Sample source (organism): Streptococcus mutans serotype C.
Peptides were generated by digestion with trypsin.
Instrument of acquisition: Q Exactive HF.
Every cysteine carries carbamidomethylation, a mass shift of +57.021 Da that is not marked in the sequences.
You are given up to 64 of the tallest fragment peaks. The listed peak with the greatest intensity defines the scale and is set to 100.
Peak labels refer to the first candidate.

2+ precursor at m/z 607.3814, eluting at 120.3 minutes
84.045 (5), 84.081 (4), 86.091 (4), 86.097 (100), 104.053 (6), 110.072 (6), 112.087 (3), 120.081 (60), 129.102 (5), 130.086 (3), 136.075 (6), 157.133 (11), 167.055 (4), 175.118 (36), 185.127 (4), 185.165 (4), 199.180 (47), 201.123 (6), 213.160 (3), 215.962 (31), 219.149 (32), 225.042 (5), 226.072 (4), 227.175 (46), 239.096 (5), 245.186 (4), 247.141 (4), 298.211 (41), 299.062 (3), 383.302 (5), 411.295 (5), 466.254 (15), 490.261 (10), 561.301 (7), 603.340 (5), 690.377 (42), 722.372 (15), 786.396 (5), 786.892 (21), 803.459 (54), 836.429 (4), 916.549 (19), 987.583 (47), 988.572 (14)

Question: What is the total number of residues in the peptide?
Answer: Residues: 11.

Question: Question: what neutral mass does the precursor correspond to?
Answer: Neutral mass = 2 × (m/z − 1.00728) = 1212.748 Da.

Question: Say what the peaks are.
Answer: {"86.097": "immonium L/I", "112.087": "immonium R-NH3", "157.133": "LA-CO internal", "175.118": "y1", "185.127": "LA internal", "199.180": "a2", "201.123": "LS internal", "227.175": "b2", "298.211": "b3", "383.302": "a4", "411.295": "b4", "490.261": "y4", "603.340": "y5", "690.377": "y6", "803.459": "y7", "916.549": "y8", "987.583": "y9"}

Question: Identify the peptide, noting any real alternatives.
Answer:
* LLAILSLLSDR	99%

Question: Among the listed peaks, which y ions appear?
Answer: y1, y4, y5, y6, y7, y8 and y9.

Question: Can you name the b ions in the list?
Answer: b2, b3 and b4.

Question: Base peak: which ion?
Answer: The peak at m/z 86.097 is the ion immonium L/I, which here means the immonium ion of leucine or isoleucine.

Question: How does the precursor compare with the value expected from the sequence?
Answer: Since the calculated m/z is 607.3794, the error works out to +3.4 ppm.